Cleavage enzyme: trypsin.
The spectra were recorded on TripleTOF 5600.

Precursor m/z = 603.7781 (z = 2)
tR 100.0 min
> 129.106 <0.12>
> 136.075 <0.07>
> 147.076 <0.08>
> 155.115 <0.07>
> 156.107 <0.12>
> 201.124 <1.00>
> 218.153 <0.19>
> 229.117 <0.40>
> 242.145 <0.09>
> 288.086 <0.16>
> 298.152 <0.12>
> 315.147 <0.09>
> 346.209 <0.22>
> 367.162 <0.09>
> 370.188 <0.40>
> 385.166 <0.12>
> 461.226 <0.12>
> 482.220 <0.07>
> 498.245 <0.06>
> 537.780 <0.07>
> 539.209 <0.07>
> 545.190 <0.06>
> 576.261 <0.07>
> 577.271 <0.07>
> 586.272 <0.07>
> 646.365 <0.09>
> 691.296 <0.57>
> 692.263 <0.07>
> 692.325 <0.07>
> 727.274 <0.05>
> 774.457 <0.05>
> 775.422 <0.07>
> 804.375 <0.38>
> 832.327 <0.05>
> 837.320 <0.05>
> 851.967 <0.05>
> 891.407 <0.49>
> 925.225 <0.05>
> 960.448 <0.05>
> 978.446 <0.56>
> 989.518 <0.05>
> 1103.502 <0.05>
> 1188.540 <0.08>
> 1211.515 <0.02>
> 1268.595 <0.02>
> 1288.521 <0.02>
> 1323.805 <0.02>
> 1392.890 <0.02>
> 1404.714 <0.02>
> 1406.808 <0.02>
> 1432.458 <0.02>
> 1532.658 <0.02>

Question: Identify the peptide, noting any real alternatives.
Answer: DLSSLDDDGAAK
Match probability: 99%
Close rivals: none

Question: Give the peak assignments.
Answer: {"a2": 201.124, "y7": 691.296, "y10": 978.446, "y9": 891.407, "b2": 229.117, "y8": 804.375, "y4": 346.209, "y2": 218.153, "b4-H2O": 385.166, "y6": 576.261}

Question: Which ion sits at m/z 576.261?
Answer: It is y6 at m/z 576.261: the last 6 residues (DDGAAK), charge 1+.

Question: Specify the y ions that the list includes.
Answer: y2, y4, y6, y7, y8, y9 and y10.

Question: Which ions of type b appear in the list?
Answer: b2.

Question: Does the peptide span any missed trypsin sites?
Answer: No missed sites.